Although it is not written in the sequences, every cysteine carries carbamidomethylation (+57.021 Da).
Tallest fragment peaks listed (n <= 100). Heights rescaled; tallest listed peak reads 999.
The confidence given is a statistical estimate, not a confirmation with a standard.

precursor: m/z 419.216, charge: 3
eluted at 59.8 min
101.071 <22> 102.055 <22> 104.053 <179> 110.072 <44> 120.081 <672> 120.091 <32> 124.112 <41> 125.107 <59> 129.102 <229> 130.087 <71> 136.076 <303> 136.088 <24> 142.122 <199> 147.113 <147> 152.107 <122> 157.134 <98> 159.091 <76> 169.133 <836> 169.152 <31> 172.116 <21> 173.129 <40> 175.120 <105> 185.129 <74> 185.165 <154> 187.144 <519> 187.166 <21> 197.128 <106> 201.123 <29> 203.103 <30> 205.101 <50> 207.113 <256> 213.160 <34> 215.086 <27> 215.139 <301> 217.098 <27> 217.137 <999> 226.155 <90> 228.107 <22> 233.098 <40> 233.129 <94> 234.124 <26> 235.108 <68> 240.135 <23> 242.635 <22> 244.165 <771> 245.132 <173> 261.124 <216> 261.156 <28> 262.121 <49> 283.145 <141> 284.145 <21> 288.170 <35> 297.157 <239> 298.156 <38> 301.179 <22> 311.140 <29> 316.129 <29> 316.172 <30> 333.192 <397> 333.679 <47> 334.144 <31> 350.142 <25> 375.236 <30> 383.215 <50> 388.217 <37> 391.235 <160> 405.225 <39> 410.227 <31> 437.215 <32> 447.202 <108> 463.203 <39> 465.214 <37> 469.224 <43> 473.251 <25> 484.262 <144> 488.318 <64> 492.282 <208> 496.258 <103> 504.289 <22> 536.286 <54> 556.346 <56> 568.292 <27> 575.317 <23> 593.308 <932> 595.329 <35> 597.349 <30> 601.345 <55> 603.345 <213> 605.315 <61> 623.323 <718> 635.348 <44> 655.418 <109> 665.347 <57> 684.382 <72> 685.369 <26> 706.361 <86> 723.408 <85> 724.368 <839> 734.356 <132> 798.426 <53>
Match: FYFNSLTAHR [highly likely]
Monoisotopic mass: 1254.6146 Da
Peak labels: H immonium at 110.072 | F immonium at 120.081 | Y immonium at 136.076 | y1 at 175.120 | y4-NH3 2+ at 234.124 | y4 2+ at 242.635 | a2 at 283.145 | b2 at 311.140 | y3 at 383.215 | y8 2+ at 473.251 | y4 at 484.262 | y5 at 597.349 | y6 at 684.382 | y7 at 798.426
Apparently also in the isolation window: LTMTFPK, charge 2, m/z 419.23; its peaks: y1 at 147.113 | b2 at 215.139 | y2 at 244.165 | y3 at 391.235 | y4 at 492.282 | y5 at 623.323 | y6 at 724.368

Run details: Enzyme used for proteolysis: trypsin. The spectra come from Orbitrap Exploris 480, and fragmentation was by HCD.